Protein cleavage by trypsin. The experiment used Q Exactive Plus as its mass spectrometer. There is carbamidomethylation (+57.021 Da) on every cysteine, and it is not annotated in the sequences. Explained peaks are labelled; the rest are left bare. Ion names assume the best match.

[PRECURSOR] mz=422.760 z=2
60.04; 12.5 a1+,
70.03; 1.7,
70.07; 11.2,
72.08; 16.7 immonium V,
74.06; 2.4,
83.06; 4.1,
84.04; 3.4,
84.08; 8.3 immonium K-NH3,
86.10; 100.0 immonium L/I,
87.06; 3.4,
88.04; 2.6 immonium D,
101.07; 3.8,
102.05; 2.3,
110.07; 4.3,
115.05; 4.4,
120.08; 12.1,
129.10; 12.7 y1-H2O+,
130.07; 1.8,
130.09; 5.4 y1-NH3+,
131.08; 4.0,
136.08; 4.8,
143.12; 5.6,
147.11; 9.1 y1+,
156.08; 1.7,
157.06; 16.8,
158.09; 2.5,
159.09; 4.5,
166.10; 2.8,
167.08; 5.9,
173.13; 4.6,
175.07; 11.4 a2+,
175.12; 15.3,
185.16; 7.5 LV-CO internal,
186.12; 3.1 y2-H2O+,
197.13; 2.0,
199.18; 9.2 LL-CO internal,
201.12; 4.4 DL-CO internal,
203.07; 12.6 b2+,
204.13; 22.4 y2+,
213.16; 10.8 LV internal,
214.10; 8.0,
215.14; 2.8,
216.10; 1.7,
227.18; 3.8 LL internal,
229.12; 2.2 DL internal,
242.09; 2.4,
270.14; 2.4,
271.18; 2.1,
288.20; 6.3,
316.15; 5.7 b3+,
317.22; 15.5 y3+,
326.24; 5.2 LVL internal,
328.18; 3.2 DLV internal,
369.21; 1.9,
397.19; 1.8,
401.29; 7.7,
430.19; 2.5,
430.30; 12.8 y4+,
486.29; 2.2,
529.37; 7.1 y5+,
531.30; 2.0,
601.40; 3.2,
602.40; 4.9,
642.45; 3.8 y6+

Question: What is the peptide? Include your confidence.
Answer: SDLVLLGK
Probability: 0.99
Alternatives: none in contention